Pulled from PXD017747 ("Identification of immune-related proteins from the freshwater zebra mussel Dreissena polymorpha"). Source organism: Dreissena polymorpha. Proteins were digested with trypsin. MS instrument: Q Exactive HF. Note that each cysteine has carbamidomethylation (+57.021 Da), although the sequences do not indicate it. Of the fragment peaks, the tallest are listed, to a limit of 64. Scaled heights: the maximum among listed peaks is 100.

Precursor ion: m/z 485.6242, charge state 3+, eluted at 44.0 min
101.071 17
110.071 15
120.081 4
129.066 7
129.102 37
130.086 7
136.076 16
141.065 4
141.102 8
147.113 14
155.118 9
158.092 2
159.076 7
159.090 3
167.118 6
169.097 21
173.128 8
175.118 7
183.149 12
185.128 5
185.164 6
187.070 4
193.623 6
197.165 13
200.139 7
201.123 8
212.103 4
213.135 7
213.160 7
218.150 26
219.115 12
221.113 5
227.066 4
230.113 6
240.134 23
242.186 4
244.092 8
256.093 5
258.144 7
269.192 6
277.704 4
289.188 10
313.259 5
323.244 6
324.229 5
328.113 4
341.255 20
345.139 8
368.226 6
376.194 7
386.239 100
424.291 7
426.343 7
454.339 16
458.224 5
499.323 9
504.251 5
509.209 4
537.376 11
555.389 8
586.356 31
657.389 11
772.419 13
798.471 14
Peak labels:
147.11  y1
218.15  y2
289.19  y3
386.24  y4
193.62  y4^2+
499.32  y5
586.36  y6
657.39  y7
772.42  y8
242.19  b2
341.26  b3
454.34  b4
555.39  b5
798.47  b7
129.10  y1-H2O
130.09  y1-NH3
200.14  y2-H2O
201.12  y2-NH3
368.23  y4-H2O
323.24  b3-H2O
324.23  b3-NH3
537.38  b5-H2O
269.19  b5-H2O^2+
313.26  a3
426.34  a4
141.07  int(AS-H2O)
141.10  int(PA-CO)
159.08  int(AS)
169.10  int(PA)
185.16  int(IV-CO)
187.07  int(DA)
212.10  int(TQ-H2O)
213.16  int(IV)
230.11  int(TQ)
240.13  int(PAA)
244.09  int(QD)
345.14  int(TQD)
458.22  int(LTQD)
101.07  imm. Q
Sequences that fit: {"KIVLTQDASLPAAK": 0.99}
Elemental formula: C65H115N17O20; Precursor mass error: +0.2 ppm; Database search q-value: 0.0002; Protein: Asparagine--tRNA ligase, cytoplasmic (DPMN_115453, A0A9D4QSH3); Location: 109-122; Species: Dreissena polymorpha; Precursor neutral mass: 1453.851 Da